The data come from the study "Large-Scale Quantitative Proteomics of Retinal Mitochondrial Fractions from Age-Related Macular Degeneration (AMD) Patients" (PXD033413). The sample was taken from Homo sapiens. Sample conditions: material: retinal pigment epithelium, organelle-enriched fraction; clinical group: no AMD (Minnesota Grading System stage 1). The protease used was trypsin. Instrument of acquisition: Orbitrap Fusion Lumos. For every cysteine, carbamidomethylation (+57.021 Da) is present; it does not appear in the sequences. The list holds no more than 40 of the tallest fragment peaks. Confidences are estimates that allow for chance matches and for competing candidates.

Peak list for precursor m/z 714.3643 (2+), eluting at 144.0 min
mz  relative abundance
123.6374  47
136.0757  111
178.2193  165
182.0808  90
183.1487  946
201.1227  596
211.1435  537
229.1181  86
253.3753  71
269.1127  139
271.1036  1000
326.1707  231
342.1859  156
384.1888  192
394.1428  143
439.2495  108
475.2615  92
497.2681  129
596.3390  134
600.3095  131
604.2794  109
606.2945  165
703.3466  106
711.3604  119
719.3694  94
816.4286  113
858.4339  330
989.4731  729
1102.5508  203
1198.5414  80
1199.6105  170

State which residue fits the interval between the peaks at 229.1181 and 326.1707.
They sit 97.0526 apart, and that matches proline (P) (residue mass 97.0528).

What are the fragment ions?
[(271.1036, "y2"), (183.1487, "internal LP-CO"), (989.4731, "y8"), (201.1227, "a2"), (211.1435, "internal LP"), (858.4339, "y7"), (326.1707, "b3"), (1102.5508, "y9"), (384.1888, "y3"), (1199.6105, "y10"), (342.1859, "internal PIM"), (394.1428, "internal MFD"), (596.3390, "y5"), (600.3095, "y10++"), (497.2681, "y4"), (711.3604, "y6"), (604.2794, "internal PIMFD"), (439.2495, "b4"), (703.3466, "internal PIMFDV"), (229.1181, "b2")]

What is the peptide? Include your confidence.
DLPIMFDVLIHD
Probability correct: 99%

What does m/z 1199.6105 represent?
That peak, m/z 1199.6105, is y10: the last 10 residues (PIMFDVLIHD), charge 1+.

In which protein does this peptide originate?
Transmembrane glycoprotein NMB (GPNMB, Q14956), residues 258 to 269.